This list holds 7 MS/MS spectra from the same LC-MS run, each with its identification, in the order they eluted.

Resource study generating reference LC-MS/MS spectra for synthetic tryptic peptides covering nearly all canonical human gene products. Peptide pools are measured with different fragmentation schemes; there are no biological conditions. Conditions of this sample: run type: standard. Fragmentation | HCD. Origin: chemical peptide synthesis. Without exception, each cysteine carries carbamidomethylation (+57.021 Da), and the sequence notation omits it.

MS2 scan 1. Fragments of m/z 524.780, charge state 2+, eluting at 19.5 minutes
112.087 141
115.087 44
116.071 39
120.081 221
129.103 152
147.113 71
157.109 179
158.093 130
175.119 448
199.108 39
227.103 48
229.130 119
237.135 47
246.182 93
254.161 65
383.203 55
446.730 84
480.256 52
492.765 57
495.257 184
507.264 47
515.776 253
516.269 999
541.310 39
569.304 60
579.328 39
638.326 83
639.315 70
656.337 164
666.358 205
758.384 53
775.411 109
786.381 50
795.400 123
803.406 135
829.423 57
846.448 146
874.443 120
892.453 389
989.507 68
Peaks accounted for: 175.119 = y1+, 480.256 = y4+, 579.328 = y5+, 666.358 = y6+, 795.400 = y7+, 892.453 = y8+, 446.730 = y8++, 254.161 = b2+, 383.203 = b3+, 569.304 = b5+, 656.337 = b6+, 803.406 = b7+, 874.443 = b8+, 157.109 = y1-H2O+, 158.093 = y1-NH3+, 229.130 = y2-NH3+, 237.135 = b2-NH3+, 638.326 = b6-H2O+, 639.315 = b6-NH3+, 786.381 = b7-NH3+, 541.310 = a5+, 775.411 = a7+, 846.448 = a8+, 515.776 = prec-H2O++, 516.269 = prec-NH3++, 199.108 = internal-PE-CO, 227.103 = internal-PE, 112.087 = imm R-NH3, 120.081 = imm F
Best candidate: RPESVSFAR
Chance of being right: 99%
Could also be: -

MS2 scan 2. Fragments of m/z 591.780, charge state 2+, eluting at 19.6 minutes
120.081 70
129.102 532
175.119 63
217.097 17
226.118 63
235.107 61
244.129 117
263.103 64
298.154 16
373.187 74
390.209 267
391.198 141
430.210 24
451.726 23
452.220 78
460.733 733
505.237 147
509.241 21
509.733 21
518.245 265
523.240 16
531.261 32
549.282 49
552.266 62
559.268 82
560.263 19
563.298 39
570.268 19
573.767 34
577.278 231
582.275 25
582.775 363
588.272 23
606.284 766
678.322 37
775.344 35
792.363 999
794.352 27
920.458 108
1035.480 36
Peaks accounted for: 175.119 = y1+, 390.209 = y3+, 505.237 = y4+, 606.284 = y5+, 792.363 = y6+, 920.458 = y7+, 460.733 = y7++, 1035.480 = y8+, 518.245 = y8++, 263.103 = b2+, 391.198 = b3+, 577.278 = b4+, 678.322 = b5+, 588.272 = y5-H2O+, 451.726 = y7-H2O++, 452.220 = y7-NH3++, 509.241 = y8-H2O++, 509.733 = y8-NH3++, 373.187 = b3-H2O+, 559.268 = b4-H2O+, 775.344 = b6-H2O+, 235.107 = a2+, 549.282 = a4+, 582.775 = prec-H2O++, 244.129 = internal-DK, 430.210 = internal-DKW, 120.081 = imm F
Best candidate: FDKWTDSQR
Chance of being right: 99%
Could also be: -

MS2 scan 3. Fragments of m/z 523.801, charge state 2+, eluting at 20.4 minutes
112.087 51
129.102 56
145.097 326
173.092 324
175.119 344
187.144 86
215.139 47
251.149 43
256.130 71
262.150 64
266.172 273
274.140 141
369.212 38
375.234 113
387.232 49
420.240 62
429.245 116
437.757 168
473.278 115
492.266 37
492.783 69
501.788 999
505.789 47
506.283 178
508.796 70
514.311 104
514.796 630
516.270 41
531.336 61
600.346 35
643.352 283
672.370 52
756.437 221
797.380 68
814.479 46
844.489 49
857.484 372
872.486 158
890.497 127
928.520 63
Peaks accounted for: 175.119 = y1+, 262.150 = y2+, 375.234 = y3+, 531.336 = y4+, 266.172 = y4++, 387.232 = y6++, 437.757 = y7++, 473.278 = y8++, 173.092 = b2+, 274.140 = b3+, 516.270 = b5+, 672.370 = b6+, 872.486 = b8+, 514.311 = y4-NH3+, 643.352 = y5-NH3+, 756.437 = y6-NH3+, 857.484 = y7-NH3+, 429.245 = y7-NH3++, 928.520 = y8-NH3+, 256.130 = b3-H2O+, 369.212 = b4-H2O+, 145.097 = a2+, 844.489 = a8+, 514.796 = prec-H2O++, 187.144 = internal-TL-CO, 215.139 = internal-TL, 112.087 = imm R-NH3
Best candidate: TATLERLSR
Chance of being right: 99%
Could also be: -

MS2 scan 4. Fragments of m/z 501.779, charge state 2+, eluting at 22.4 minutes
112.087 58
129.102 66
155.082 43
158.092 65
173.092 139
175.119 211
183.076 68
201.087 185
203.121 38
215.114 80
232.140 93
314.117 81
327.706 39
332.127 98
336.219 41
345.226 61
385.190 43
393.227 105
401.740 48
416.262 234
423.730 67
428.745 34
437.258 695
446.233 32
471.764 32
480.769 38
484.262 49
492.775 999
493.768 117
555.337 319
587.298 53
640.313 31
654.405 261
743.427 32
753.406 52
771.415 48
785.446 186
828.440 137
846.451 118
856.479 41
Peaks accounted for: 175.119 = y1+, 232.140 = y2+, 345.226 = y3+, 416.262 = y4+, 336.219 = y6++, 401.740 = y7++, 437.258 = y8++, 201.087 = b2+, 332.127 = b3+, 587.298 = b5+, 771.415 = b7+, 828.440 = b8+, 158.092 = y1-NH3+, 215.114 = y2-NH3+, 555.337 = y5-NH3+, 654.405 = y6-NH3+, 327.706 = y6-NH3++, 785.446 = y7-NH3+, 393.227 = y7-NH3++, 856.479 = y8-NH3+, 428.745 = y8-NH3++, 183.076 = b2-H2O+, 314.117 = b3-H2O+, 753.406 = b7-H2O+, 173.092 = a2+, 743.427 = a7+, 492.775 = prec-H2O++, 112.087 = imm R-NH3
Best candidate: EAMVRALGR
Chance of being right: 99%
Could also be: -

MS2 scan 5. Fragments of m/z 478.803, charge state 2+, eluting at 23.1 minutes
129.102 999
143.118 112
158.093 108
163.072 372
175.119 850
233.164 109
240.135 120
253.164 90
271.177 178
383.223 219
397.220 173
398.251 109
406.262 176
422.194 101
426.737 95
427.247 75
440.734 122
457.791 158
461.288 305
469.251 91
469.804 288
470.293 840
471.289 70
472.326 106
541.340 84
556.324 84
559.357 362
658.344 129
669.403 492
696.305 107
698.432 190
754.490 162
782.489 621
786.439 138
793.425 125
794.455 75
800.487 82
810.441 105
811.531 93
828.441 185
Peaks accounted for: 175.119 = y1+, 472.326 = y4+, 559.357 = y5+, 398.251 = b4+, 556.324 = b6+, 669.403 = b7+, 782.489 = b8+, 158.093 = y1-NH3+, 271.177 = y2-NH3+, 541.340 = y5-H2O+, 698.432 = y6-NH3+, 406.262 = y7-NH3++, 754.490 = a8+, 470.293 = prec-NH3++
Best candidate: GALRSAIIR
Chance of being right: 99%
Could also be: -

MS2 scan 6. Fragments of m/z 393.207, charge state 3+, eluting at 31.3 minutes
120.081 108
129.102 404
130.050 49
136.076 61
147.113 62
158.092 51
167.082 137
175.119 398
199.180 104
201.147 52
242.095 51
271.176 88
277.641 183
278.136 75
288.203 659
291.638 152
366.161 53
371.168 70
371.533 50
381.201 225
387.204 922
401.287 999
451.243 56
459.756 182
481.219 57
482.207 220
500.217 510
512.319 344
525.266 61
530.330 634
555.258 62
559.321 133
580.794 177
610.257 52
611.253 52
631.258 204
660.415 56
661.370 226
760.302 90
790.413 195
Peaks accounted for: 175.119 = y1+, 288.203 = y2+, 401.287 = y3+, 201.147 = y3++, 530.330 = y4+, 661.370 = y5+, 790.413 = y6+, 459.756 = y7++, 158.092 = y1-NH3+, 271.176 = y2-NH3+, 512.319 = y4-H2O+, 451.243 = y7-NH3++, 242.095 = b2-H2O+, 500.217 = b4-NH3+, 631.258 = b5-NH3+, 760.302 = b6-NH3+, 387.204 = prec-H2O+++
Best candidate: QMKEMELLR
Chance of being right: 99%
Could also be: -

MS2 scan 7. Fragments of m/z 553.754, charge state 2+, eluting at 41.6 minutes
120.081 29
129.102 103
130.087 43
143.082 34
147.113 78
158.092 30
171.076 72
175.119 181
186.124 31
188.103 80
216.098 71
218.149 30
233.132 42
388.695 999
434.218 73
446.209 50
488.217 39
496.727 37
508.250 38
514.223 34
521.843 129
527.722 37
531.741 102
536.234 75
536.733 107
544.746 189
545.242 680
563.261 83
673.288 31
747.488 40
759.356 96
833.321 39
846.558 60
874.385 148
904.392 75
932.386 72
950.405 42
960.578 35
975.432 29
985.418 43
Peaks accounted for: 175.119 = y1+, 434.218 = y3+, 563.261 = y4+, 388.695 = y6++, 446.209 = y7++, 496.727 = y8++, 216.098 = b2+, 673.288 = b6+, 833.321 = b7+, 932.386 = b8+, 158.092 = y1-NH3+, 759.356 = y6-NH3+, 874.385 = y7-NH3+, 975.432 = y8-NH3+, 488.217 = y8-NH3++, 188.103 = a2+, 904.392 = a8+, 544.746 = prec-H2O++, 545.242 = prec-NH3++
Best candidate: NTDGRECVR
Chance of being right: 99%
Could also be: -